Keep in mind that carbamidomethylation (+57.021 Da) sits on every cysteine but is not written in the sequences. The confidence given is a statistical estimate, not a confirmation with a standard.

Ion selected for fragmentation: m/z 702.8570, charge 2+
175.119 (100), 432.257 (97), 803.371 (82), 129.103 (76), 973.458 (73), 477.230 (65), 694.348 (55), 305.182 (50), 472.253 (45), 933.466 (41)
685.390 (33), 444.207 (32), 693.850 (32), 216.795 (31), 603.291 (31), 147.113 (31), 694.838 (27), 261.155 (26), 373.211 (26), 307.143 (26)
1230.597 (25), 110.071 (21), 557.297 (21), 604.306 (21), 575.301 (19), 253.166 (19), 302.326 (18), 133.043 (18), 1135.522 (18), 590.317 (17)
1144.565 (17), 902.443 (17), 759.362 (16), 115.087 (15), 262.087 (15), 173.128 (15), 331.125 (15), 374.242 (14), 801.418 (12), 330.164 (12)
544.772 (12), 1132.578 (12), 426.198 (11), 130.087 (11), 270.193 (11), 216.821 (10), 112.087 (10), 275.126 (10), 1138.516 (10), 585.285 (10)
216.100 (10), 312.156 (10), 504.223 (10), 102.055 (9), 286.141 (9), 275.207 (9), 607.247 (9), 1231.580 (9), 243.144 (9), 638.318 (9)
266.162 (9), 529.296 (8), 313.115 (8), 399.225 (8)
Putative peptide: LRSDSLEGDKER, probability 90%
Modifications: none
Elemental formula: C56H97N19O23
Monoisotopic mass: 1403.7005 Da
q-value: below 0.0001
Stretches of unproven order: L1-R2, S3-D4, S5-E7, G8-D9, K10-E11
Ions assigned: 102.055 is imm E; 112.087 is imm R-NH3; 175.119 is y1; 253.166 is b2-NH3; 270.193 is b2; 312.156 is internal SLE-H2O; 330.164 is internal SLE; 432.257 is y3; 472.253 is b4; 604.306 is y5; 693.850 is precursor-H2O^2+; 694.348 is precursor-NH3^2+; 801.418 is b7; 933.466 is y8; 973.458 is b9; 1135.522 is y10; 1230.597 is b11
Probable second peptide in the scan: CTGGKVPVNGECK (2+), giving 147.113 is y1; 262.087 is b2; 307.143 is y2; 504.223 is b5; 603.291 is b6; 607.247 is y5; 803.371 is y7; 902.443 is y8

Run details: Sample origin: Giardia duodenalis assemblage B. Digestion enzyme: trypsin. Fragmentation was carried out by HCD, with Q Exactive HF as the instrument.